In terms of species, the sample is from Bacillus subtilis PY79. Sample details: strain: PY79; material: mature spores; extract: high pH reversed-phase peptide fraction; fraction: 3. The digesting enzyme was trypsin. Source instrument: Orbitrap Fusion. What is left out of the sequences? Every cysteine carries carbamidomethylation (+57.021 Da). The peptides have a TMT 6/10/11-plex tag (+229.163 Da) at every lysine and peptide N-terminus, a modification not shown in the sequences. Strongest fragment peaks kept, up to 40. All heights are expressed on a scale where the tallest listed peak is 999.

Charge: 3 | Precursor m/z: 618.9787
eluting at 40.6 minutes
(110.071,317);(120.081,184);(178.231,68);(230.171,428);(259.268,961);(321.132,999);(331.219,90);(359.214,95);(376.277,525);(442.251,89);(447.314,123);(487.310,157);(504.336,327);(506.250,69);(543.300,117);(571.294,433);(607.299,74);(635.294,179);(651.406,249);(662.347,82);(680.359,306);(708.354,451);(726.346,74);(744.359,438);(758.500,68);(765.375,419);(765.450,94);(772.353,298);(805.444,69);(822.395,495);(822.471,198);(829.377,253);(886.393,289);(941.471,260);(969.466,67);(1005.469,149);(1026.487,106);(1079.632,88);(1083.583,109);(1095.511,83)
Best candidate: EM(+15.99)EHGGFGNFQK [99%]
PTMs: oxidation on M2
Molecular formula: C76[13C]8H125N19[15N]2O24S
Monoisotopic mass: 1853.9136 Da
Mass error: +0.4 ppm
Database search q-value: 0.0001
Protein match: Probable NADH-dependent butanol dehydrogenase 2 (yugK, O05240)
Protein positions: 365-376
Order not fixed by the main ion series: none
Marked peaks:
mz,ion
110.071,immonium H
120.081,immonium F
230.171,tag ion
331.219,a1+
359.214,b1+
376.277,y1+
442.251,b2-CH4SO+
487.310,y2-NH3+
504.336,y2+
506.250,b2+
571.294,b3-CH4SO+
607.299,a3+
635.294,b3+
651.406,y3+
708.354,b4-CH4SO+
744.359,a4+
765.375,b5-CH4SO+
765.450,y4+
772.353,b4+
805.444,y5-NH3+
822.395,b6-CH4SO+
822.471,y5+
829.377,b5+
886.393,b6+
969.466,b7-CH4SO+
1026.487,b8-CH4SO+
1083.583,y8+